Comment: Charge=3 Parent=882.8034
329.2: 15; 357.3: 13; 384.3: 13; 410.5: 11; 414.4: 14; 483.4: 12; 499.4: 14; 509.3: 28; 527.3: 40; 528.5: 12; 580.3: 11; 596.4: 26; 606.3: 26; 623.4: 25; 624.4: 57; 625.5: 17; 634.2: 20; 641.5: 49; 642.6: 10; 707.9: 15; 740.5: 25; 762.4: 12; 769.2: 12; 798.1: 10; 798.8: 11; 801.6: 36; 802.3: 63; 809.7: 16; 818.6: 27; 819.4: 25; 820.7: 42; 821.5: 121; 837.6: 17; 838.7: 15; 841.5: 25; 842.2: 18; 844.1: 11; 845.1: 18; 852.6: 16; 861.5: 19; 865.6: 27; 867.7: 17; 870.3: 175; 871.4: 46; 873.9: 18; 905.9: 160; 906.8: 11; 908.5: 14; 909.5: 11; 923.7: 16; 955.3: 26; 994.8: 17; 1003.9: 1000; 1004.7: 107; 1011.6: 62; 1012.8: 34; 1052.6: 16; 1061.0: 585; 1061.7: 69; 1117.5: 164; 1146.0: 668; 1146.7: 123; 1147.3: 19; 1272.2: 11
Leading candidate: DAGLGLNPVAGSDNVRVPLPALSEER
ID confidence: confident
Theoretical neutral mass: 2645.3773 Da; Explained intensity: 73%; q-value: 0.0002; From protein: Ribosome-recycling factor (frr, A0A1E7YJT3); Taxon: Acidithiobacillus caldus; Stretches of unproven order: D1-L4, S12-D13, N14-V15, R16-V17, P18-L19, P20-R26
Marked peaks: 509.3 is b6-H2O, 527.3 is b6, 528.5 is b6 13C, 623.4 is b7-H2O, 624.4 is b7-NH3, 625.5 is b7-NH3 13C, 634.2 is y11++, 740.5 is y13++, 801.6 is y7, 818.6 is b17++, 841.5 is y15++, 870.3 is y16++, 905.9 is y17++, 955.3 is y18++, 1003.9 is y19++, 1011.6 is y9, 1012.8 is y9 13C, 1061.0 is y20++, 1117.5 is y21++, 1146.0 is y22++

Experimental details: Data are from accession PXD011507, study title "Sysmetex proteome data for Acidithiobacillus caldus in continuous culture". The origin of the sample is Acidithiobacillus caldus. Conditions of this sample: strain: DSM 8584; genome: GCF_000175575.2; setting: axenic continuous culture, 38 °C; medium: Mackintosh basal salt medium with 5 mM potassium tetrathionate, pH 2.0. Enzyme: trypsin. These are CID spectra acquired on LTQ Orbitrap Elite. Fragment masses are of low resolution, good to about 0.5 m/z.